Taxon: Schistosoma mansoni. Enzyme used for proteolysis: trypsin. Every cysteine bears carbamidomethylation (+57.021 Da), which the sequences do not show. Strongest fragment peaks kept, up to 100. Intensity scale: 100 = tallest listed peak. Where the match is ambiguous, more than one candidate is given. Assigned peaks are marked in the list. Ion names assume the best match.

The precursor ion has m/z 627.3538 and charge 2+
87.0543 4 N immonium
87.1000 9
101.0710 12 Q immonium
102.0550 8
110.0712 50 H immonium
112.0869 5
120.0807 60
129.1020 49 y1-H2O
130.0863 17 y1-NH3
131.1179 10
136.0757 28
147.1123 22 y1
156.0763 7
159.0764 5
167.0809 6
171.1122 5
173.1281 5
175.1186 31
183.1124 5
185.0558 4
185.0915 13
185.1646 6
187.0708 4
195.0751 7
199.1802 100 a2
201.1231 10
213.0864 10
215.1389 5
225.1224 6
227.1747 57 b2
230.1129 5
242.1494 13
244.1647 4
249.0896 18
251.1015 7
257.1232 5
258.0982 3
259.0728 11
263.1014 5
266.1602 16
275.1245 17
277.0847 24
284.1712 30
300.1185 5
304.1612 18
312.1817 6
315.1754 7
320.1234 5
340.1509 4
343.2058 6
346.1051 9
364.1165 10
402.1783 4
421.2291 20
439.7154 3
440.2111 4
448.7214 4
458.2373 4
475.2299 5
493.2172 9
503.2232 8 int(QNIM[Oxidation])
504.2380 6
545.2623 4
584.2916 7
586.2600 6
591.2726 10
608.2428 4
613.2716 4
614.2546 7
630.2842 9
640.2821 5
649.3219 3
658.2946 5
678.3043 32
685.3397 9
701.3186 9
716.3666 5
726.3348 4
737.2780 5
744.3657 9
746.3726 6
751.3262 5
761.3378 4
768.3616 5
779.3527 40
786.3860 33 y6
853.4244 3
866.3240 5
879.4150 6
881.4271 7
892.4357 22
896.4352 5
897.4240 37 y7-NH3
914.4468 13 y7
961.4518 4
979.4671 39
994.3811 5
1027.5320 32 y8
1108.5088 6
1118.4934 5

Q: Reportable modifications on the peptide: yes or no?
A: Yes, modified as follows: oxidation on M9.

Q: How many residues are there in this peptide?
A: The peptide is 10 residues long.

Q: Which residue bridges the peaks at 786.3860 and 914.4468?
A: The peaks are 128.0608 apart, matching glutamine (Q) with residue mass 128.0586.

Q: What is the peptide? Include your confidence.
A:
1. LLIQHQNIM[Oxidation]K - near certain
Probably co-isolated: M[Oxidation]ESLTSSAEER [z=2] - y1 175.1186, b2 277.0847, y2 304.1612, b3 364.1165, y4 504.2380, y5 591.2726, y6 678.3043, y7 779.3527, y8 892.4357, y9 979.4671, y10 1108.5088